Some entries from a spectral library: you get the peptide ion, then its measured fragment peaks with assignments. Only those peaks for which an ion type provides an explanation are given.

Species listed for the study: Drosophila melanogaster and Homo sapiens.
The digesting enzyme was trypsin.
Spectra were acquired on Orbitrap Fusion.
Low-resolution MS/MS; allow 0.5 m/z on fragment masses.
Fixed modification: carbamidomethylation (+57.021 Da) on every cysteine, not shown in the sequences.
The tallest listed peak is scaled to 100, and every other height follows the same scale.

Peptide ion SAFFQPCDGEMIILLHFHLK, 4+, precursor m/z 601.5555
120.32	100	immonium F
147.26	11	y1
159.17	29	b2
260.35	15	y2
306.28	53	b3
341.42	9	y5 2+
397.36	20	y3
435.24	5	b4-H2O
453.24	22	b4
544.28	25	y4
545.32	8	y4 13C
563.19	6	b5-H2O
564.24	6	b5-NH3
567.29	11	y9 2+
581.23	13	b5
582.30	5	b5 13C
608.64	81	y15 3+
633.03	25	y10 2+
681.35	37	y5
682.37	16	y5 13C
697.49	7	y11 2+
726.02	24	y12 2+
783.54	36	y13 2+
794.37	31	y6
795.37	17	y6 13C
863.55	20	y14 2+
907.44	38	y7
908.43	23	y7 13C
912.09	56	y15 2+
1020.50	32	y8
1021.48	24	y8 13C
1133.52	9	y9
1134.57	7	y9 13C
Probability correct: 99%

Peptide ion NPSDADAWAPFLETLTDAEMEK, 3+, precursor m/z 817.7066
147.05	21	y1
159.02	42	immonium W
407.03	28	y3
535.99	22	y4
600.10	16	b6
607.28	20	y5
654.13	18	b7-NH3
671.14	17	b7
722.11	41	y6
723.23	16	y6 13C
815.21	13	b15 2+
823.21	96	y7
824.29	42	y7 13C
857.19	40	b8
858.02	18	b8 13C
911.25	35	b9-NH3
928.19	100	b9
929.20	63	b9 13C
936.27	42	y8
937.22	14	y8 13C
1037.34	48	y9
1166.38	31	y10
1167.42	17	y10 13C
1172.30	12	b11
Probability correct: 99%

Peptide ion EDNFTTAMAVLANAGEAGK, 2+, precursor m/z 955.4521
120.05	53	immonium F
275.03	38	y3
341.05	56	b3-H2O
359.09	65	b3
443.10	33	y5-H2O
461.12	39	y5
478.17	24	a4
515.16	29	y6-NH3
566.27	35	y12 2+
629.12	30	y7-NH3
646.15	60	y7
717.20	100	y8
718.19	24	y8 13C
761.12	29	b7-H2O
830.30	93	y9
831.47	31	y9 13C
929.48	78	y10
930.40	35	y10 13C
1000.35	80	y11
1001.38	48	y11 13C
1131.50	68	y12
1202.45	31	y13
Probability correct: 98%

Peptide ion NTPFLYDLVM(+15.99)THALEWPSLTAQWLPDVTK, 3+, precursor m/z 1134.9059
120.08	7	immonium F
129.03	10	y1-H2O
147.11	9	y1
159.05	15	immonium W
187.93	36	a2
216.12	22	b2
248.12	20	y2
280.10	13	y5 2+
296.08	7	b3-NH3
347.11	15	y3
443.03	9	b4-NH3
460.16	8	b4
462.10	7	y4
555.11	9	b5-H2O
559.18	100	y5
560.19	31	y5 13C
672.25	24	y6
719.24	7	b6-NH3
728.36	38	y13 2+
821.45	18	y14 2+
840.37	7	y7-H2O
858.44	21	y7
859.43	7	y7 13C
881.41	8	b15 2+
986.38	11	y8
987.31	7	y8 13C
1046.62	7	y18 2+
1057.47	13	y9
1058.39	8	y9 13C
1066.45	6	b18 2+
1158.39	15	y10
1159.39	11	y10 13C
1455.52	8	y13
1456.50	8	y13 13C
Probability correct: 99%